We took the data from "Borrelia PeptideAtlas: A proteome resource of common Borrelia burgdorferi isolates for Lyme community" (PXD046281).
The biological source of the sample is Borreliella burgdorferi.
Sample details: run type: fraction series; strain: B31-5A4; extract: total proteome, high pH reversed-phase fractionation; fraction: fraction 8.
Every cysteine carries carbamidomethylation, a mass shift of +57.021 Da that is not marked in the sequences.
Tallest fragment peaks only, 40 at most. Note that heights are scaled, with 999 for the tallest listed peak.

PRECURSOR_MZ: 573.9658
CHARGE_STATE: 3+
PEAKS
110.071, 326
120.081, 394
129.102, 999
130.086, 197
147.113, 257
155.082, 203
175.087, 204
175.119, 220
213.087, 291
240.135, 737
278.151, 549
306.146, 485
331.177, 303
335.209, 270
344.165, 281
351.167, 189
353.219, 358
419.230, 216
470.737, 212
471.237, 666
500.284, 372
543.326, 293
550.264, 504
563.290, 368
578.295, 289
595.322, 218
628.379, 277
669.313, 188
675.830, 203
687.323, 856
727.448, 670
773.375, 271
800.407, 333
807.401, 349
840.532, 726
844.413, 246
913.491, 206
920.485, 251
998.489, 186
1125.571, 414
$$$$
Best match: (pyro)-QKIQNPDLIHSNW(ox)K [99%]
Mods: cyclisation to pyroglutamate on the N-terminus and oxidation on W13 | Elemental formula: C77H118N22O23 | Theoretical neutral mass: 1718.8740 Da | Precursor error: +0.9 ppm | Backbone bonds with an ion: 8 of 13 | Measured neutral mass: 1718.876 Da | Stretches of unproven order: Q1-K2, Q4-N5, P6-D7, S11-W13
Peak assignments: [(147.113, "y1"), (550.264, "y4"), (687.323, "y5"), (344.165, "y5++"), (800.407, "y6"), (913.491, "y7"), (1125.571, "y9"), (563.290, "y9++"), (240.135, "b2"), (353.219, "b3"), (595.322, "b5"), (807.401, "b7"), (920.485, "b8"), (129.102, "y1-H2O"), (130.086, "y1-NH3"), (331.177, "y2-H2O"), (669.313, "y5-H2O"), (675.830, "y11-NH3++"), (335.209, "b3-H2O"), (578.295, "b5-NH3"), (213.087, "int(PD)"), (110.071, "Imm-H")]